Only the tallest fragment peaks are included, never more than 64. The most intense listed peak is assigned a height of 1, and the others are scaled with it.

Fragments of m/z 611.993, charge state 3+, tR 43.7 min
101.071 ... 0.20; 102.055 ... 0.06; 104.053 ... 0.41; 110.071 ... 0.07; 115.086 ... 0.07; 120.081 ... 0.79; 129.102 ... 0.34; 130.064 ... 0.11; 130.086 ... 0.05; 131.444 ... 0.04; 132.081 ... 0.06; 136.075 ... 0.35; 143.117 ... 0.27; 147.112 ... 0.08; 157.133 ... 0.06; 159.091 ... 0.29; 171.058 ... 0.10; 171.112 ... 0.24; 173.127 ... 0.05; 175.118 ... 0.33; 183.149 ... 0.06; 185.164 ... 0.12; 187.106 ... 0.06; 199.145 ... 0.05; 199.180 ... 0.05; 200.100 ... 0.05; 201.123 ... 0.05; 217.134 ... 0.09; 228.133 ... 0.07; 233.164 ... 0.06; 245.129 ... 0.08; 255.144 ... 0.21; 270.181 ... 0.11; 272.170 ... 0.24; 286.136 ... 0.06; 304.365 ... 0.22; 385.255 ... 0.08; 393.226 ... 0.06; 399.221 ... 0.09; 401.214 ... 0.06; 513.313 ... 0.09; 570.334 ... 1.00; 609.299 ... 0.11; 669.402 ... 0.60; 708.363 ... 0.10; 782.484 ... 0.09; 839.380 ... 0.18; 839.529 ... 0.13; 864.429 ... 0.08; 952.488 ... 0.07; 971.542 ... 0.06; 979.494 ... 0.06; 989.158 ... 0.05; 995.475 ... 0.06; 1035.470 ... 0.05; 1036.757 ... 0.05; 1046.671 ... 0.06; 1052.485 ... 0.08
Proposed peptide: GLGPQAGPDAMGLVGQLPR (secure)
Monoisotopic mass: 1832.9567 Da | Bond coverage: 9 of 18 | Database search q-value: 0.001 | Neutral mass: 1832.957 Da
Interpreted peaks:
175.12,y(1) +R
272.17,y(2) +P
385.26,y(3) +L
513.31,y(4) +Q
570.33,y(5) +G
669.40,y(6) +V
782.48,y(7) +L
171.11,b(2) +GL
228.13,b(3) +G
1052.49,b(12)
255.14,y(2)-NH3
143.12,a(2)
270.18,internal-GLV
101.07,Imm-Q
104.05,Imm-M

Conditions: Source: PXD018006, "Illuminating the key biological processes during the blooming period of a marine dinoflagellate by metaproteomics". Organism of origin: Prorocentrum donghaiense. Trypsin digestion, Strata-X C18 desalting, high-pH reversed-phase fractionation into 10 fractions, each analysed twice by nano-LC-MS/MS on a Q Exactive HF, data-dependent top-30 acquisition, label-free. Recorded for this sample: material: cells (field phytoplankton); setting: coastal sea, dinoflagellate bloom area; extract: tryptic peptides, high-pH reversed-phase fraction. Peptides were produced with trypsin as the protease. Fragmentation by HCD; spectra measured on Q Exactive HF.